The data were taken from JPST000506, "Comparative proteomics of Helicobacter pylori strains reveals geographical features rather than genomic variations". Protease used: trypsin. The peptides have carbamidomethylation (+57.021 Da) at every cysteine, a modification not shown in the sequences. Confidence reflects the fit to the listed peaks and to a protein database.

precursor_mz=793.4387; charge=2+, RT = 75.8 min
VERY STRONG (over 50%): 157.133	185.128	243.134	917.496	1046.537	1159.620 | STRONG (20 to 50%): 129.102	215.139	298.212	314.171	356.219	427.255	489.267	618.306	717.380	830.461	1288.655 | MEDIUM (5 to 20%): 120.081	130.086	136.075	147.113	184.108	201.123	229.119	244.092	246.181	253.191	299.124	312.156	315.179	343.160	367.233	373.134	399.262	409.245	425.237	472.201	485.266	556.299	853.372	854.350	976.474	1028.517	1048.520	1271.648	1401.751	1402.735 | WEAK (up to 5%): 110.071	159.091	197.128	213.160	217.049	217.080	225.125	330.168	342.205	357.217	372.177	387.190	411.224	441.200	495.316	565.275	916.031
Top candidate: LALELESLVENEVK [99%]
Monoisotopic mass: 1584.8611 Da
Precursor mass error: +1.1 ppm
Explained intensity: 87%
Cleavages seen: 11 of 13
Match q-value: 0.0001
Observed mass: 1584.863 Da
Residues whose order the peaks leave open: L1-A2, N11-E12
Explained peaks:
| m/z | ion |
|---|---|
| 129.102 | y1-H2O |
| 130.086 | y1-NH3 |
| 147.113 | y1 |
| 157.133 | a2 |
| 185.128 | b2 |
| 201.123 | SL internal |
| 213.160 | LV internal |
| 215.139 | LE-CO internal |
| 217.080 | ES internal |
| 225.125 | LE-H2O internal |
| 229.119 | VE internal |
| 243.134 | LE internal |
| 244.092 | EN internal |
| 246.181 | y2 |
| 298.212 | b3 |
| 312.156 | LES-H2O internal |
| 314.171 | ALE internal |
| 330.168 | LES internal |
| 342.205 | LVE internal |
| 343.160 | VEN internal |
| 356.219 | LEL internal |
| 357.217 | y3-H2O |
| 372.177 | ELE internal |
| 373.134 | ENE internal |
| 399.262 | a4 |
| 409.245 | b4-H2O |
| 427.255 | b4 |
| 472.201 | VENE internal |
| 489.267 | y4 |
| 618.306 | y5 |
| 717.380 | y6 |
| 830.461 | y7 |
| 917.496 | y8 |
| 1028.517 | y9-H2O |
| 1046.537 | y9 |
| 1159.620 | y10 |
| 1271.648 | y11-NH3 |
| 1288.655 | y11 |
| 1401.751 | y12 |